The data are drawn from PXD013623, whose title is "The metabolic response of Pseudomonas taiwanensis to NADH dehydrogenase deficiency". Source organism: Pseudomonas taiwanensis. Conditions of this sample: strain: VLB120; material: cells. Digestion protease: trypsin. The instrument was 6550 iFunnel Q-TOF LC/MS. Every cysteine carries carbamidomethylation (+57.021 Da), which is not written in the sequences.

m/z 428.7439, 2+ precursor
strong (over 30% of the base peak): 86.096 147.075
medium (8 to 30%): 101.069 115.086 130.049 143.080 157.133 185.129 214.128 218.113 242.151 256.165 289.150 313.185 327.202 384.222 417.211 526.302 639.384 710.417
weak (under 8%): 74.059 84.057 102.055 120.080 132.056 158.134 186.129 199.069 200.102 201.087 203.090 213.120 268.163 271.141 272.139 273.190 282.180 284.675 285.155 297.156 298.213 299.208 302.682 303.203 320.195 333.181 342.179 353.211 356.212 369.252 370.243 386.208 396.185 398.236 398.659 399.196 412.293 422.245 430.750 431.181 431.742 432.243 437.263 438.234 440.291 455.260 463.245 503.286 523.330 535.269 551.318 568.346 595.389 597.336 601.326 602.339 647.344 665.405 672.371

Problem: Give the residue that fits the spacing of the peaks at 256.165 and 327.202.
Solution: Here the gap is 71.037, a match for alanine (A) with its residue mass of 71.037.

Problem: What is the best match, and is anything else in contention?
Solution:
- LAAAIQAAQ (0.99)

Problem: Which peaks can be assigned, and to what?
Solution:
86.096,imm(L/I)
101.069,imm(Q)
115.086,internal AA-CO
130.049,y1-NH3
143.080,internal AA
147.075,y1
157.133,a2
185.129,b2
200.102,y2-H2O
201.087,y2-NH3
218.113,y2
242.151,internal IQ
256.165,b3
271.141,y3-H2O
289.150,y3
299.208,a4
313.185,internal AIQ
327.202,b4
384.222,internal AAIQ
399.196,y4-H2O
412.293,a5
417.211,y4
440.291,b5
551.318,b6-NH3
568.346,b6
601.326,y6
639.384,b7
672.371,y7
710.417,b8

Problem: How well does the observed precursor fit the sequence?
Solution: The mass error is -9.5 ppm, as the calculated m/z is 428.7480.

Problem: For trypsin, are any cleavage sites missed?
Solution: No.

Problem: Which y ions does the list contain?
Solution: y1, y2, y3, y4, y6 and y7.